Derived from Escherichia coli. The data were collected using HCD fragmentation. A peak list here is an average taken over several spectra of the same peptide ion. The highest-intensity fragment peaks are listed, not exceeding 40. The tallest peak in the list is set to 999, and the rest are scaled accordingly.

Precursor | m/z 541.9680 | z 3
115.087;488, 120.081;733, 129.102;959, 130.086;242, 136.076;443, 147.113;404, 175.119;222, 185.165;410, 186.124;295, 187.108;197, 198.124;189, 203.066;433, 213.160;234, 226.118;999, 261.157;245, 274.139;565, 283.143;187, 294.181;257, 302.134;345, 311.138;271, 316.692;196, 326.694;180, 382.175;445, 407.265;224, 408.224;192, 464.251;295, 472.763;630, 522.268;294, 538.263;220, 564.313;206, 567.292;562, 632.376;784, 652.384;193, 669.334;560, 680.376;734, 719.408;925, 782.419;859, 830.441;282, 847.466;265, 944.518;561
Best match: GKFYALPQSPQLFK (0.99)
Modifications: none | Formula: C79H118N18O19 | Calculated monoisotopic mass: 1622.8821 Da | Cleavages seen: 9 of 13 | From protein: Aspartate--tRNA ligase (aspS, P21889) | Taxon: Escherichia coli
Labelled peaks:
- 226.118: PQ internal
- 129.102: y1-H2O
- 719.408: y6
- 632.376: y5
- 680.376: b6
- 120.081: imm F
- 472.763: y8(2+)
- 567.292: b5
- 944.518: y8
- 382.175: FYA internal
- 136.076: imm Y
- 147.113: y1
- 464.251: y8-NH3(2+)
- 186.124: b2
- 830.441: y7-NH3
- 311.138: FY internal
- 847.466: y7
- 294.181: y2
- 261.157: LF internal
- 130.086: y1-NH3
- 407.265: y3
- 538.263: PQSPQ internal
- 316.692: y5(2+)
- 652.384: a6
- 198.124: PQ-CO internal
- 283.143: FY-CO internal